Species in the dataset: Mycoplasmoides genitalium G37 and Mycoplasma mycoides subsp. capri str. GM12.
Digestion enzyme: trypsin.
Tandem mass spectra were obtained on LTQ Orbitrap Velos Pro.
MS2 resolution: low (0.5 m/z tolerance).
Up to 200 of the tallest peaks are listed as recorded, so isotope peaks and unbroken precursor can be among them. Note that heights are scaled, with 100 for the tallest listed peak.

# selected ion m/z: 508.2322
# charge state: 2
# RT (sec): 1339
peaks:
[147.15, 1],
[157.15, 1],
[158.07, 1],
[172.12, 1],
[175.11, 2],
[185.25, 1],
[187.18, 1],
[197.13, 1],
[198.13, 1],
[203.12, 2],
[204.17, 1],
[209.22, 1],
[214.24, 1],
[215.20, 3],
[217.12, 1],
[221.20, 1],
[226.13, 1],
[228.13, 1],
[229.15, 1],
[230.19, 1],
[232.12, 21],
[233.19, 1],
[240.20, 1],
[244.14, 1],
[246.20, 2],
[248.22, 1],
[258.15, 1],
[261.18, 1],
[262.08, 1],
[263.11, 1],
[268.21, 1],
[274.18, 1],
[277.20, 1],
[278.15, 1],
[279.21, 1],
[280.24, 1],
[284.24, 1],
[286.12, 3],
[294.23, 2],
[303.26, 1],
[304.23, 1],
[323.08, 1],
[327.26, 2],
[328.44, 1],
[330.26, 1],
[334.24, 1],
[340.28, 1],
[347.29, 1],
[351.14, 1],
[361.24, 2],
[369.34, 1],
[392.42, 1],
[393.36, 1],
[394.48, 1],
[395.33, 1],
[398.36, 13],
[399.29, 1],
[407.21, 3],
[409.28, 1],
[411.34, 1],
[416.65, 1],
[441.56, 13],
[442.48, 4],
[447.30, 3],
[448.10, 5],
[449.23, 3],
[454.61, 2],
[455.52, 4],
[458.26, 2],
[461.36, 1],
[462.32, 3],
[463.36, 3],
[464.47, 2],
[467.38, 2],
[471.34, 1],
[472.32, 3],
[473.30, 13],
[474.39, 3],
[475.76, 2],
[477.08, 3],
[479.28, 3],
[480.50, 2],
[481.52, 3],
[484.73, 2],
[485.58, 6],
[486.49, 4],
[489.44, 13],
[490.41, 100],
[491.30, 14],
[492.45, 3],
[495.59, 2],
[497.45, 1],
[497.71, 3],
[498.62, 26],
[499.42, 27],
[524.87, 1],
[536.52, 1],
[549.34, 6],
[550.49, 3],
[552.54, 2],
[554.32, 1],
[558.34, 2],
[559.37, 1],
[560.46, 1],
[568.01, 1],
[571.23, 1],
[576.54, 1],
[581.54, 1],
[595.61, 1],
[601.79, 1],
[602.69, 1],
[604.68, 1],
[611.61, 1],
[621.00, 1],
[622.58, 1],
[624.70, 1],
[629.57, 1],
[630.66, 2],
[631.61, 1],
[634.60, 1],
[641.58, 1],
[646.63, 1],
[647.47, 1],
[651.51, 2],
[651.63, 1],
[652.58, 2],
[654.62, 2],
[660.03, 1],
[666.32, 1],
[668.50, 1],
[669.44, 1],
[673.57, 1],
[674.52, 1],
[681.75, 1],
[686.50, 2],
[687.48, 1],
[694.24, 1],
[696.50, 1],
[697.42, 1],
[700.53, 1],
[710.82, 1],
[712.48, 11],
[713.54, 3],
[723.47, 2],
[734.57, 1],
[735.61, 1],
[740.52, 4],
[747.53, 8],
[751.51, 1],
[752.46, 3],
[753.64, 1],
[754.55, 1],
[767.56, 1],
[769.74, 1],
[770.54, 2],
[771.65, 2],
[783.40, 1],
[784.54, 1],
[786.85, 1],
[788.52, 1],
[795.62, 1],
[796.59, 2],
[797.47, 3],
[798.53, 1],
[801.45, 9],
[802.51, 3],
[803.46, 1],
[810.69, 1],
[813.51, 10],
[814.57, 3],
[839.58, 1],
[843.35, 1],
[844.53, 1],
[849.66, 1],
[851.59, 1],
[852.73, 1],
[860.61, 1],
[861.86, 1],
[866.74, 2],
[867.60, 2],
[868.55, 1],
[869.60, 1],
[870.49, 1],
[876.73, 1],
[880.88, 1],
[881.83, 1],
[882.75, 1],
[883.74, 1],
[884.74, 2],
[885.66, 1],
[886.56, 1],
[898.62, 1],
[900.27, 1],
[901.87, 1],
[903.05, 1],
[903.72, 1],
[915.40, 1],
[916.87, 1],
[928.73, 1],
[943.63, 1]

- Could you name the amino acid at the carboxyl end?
  That is lysine (K).

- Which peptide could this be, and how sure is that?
  DSTYSDTVK [firm]

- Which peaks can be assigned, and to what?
  * 499.42 = prec-H2O^2
* 232.12 = y4^2
* 398.36 = y7-H2O^2
* 712.48 = y6
* 813.51 = y7
* 549.34 = y5
* 286.12 = b3-H2O
* 713.54 = y6 13C
* 462.32 = y4
* 752.46 = b7-H2O
* 550.49 = y5 13C
* 814.57 = y7 13C
* 770.54 = b7
* 467.38 = b4
* 753.64 = b7-H2O 13C

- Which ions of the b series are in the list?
  b4 and b7.

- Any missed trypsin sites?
  No site was missed.

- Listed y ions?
  y4, y5, y6 and y7.

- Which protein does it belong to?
  Lipoprotein (TS59_0548, A0AAE2JSU1, Mycoplasma mycoides), residues 523 to 531.